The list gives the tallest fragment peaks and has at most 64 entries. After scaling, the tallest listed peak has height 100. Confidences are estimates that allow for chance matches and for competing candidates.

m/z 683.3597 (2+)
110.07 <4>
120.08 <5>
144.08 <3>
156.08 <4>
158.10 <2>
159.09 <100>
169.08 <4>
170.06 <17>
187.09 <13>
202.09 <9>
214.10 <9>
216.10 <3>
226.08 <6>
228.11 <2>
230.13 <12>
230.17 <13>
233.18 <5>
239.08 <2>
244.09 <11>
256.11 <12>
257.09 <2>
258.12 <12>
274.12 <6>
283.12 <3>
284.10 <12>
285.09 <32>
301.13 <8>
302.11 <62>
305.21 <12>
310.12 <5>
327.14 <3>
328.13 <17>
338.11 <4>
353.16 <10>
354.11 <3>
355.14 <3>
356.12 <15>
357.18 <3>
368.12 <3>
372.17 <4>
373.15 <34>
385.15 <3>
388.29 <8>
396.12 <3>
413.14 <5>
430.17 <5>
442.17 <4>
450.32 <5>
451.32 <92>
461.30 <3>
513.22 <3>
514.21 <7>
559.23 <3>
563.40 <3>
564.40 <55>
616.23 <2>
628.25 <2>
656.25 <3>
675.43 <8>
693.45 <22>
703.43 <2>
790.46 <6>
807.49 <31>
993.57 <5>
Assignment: WDAWNELK[TMTpro] (confidence 99%)
PTMs: a TMTpro tag on K8
Elemental formula: C58[13C]7H93N13[15N]2O17
Monoisotopic mass: 1364.7049 Da
Error: -0.1 ppm
Intensity explained: 67%
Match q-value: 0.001
Protein match: Acyl-CoA-binding protein (DBI, P07108)
Location: 56-63
Species: Homo sapiens
Order taken from the database: W1-D2
Ion assignments: 159.09 imm W, 216.10 internal NE-CO, 226.08 internal NE-H2O, 230.13 internal AW-CO, 244.09 internal NE, 258.12 internal AW, 274.12 a2, 284.10 b2-H2O, 301.13 internal WN, 302.11 b2, 305.21 intact tag, 355.14 b3-H2O, 357.18 internal NEL, 372.17 internal AWN, 373.15 b3, 430.17 internal WNE, 451.32 y1, 559.23 b4, 564.40 y2, 656.25 b5-NH3, 675.43 y3-H2O, 693.45 y3, 790.46 y4-NH3, 807.49 y4, 993.57 y5

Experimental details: The sample was sourced from Homo sapiens. Experimental condition: strain: PC3; fraction: 7. Digest: trypsin. Instrument used: Q Exactive. Fragmentation used: HCD.